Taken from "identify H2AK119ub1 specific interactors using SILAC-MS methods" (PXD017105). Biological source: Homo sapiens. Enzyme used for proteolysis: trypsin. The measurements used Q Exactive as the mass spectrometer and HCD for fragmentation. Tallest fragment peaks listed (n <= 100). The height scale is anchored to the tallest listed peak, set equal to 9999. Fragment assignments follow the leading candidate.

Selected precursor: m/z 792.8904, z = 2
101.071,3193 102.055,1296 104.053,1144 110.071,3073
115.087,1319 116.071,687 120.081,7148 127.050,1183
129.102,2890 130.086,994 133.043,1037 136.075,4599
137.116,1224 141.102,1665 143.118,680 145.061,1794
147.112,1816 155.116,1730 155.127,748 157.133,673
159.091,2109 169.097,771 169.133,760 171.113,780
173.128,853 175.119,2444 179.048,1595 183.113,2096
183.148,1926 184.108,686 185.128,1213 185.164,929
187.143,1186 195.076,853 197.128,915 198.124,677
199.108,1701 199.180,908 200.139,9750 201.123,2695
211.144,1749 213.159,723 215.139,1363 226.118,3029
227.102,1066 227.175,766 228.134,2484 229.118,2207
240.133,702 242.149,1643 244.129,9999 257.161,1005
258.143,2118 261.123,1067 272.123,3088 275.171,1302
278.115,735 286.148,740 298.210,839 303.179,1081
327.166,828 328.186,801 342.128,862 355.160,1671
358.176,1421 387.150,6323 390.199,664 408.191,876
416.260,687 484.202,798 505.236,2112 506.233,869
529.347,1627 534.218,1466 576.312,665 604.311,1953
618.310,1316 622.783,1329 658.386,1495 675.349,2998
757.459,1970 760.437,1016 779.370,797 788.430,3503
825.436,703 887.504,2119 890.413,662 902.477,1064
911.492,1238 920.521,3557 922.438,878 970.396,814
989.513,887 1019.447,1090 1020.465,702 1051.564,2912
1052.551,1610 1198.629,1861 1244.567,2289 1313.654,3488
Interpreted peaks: 175.119 -> y1; 303.179 -> y2; 416.260 -> y3; 529.347 -> y4; 658.386 -> y5; 757.459 -> y6; 920.521 -> y7; 1051.564 -> y8; 1198.629 -> y9; 1313.654 -> y10; 272.123 -> b2; 387.150 -> b3; 534.218 -> b4; 286.148 -> y2-NH3; 145.061 -> a1; 244.129 -> a2; 101.071 -> Imm-Q; 102.055 -> Imm-E; 104.053 -> Imm-M; 120.081 -> Imm-F; 136.075 -> Imm-Y
Putative peptide: [Carbamidomethyl]-DVDFMYVELIQR
Match confidence: 40%
Not ruled out: D[Carbamidomethyl]VDFMYVELIQR [30%]
Measured neutral mass: 1583.766 Da